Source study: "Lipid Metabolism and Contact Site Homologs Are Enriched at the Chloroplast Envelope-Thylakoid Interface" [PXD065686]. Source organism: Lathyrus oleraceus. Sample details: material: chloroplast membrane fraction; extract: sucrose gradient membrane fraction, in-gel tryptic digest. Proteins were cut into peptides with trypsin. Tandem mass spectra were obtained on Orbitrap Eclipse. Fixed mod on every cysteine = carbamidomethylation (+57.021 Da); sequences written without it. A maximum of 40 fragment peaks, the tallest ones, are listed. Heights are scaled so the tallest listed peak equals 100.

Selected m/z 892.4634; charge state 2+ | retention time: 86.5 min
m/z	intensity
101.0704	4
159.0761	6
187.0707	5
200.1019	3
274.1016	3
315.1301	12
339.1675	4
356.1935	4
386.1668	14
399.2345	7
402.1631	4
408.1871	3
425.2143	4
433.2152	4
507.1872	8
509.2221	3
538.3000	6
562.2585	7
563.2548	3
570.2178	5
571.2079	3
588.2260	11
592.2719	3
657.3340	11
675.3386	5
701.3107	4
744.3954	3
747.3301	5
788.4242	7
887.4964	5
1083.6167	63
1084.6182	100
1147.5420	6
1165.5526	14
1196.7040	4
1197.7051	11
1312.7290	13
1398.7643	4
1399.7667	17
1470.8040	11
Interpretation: DAQASDIPVVLIENSGR
Match confidence: 0.99
Share of listed intensity explained: 44%
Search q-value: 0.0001
Observed mass: 1782.912 Da
Interpreted peaks:
101.0704	4	imm(Q)
159.0761	6	a2
187.0707	5	b2
200.1019	3	AQ internal
274.1016	3	ASD internal
315.1301	12	b3
339.1675	4	?
356.1935	4	?
386.1668	14	b4
399.2345	7	?
402.1631	4	QASD internal
408.1871	3	?
425.2143	4	?
433.2152	4	y4
507.1872	8	?
509.2221	3	?
538.3000	6	?
562.2585	7	y5
563.2548	3	?
570.2178	5	b6-18
571.2079	3	?
588.2260	11	b6
592.2719	3	?
657.3340	11	y6-18
675.3386	5	y6
701.3107	4	b7
744.3954	3	?
747.3301	5	?
788.4242	7	y7
887.4964	5	y8
1083.6167	63	y10
1084.6182	100	?
1147.5420	6	?
1165.5526	14	?
1196.7040	4	y11
1197.7051	11	?
1312.7290	13	?
1398.7643	4	y13
1399.7667	17	?
1470.8040	11	?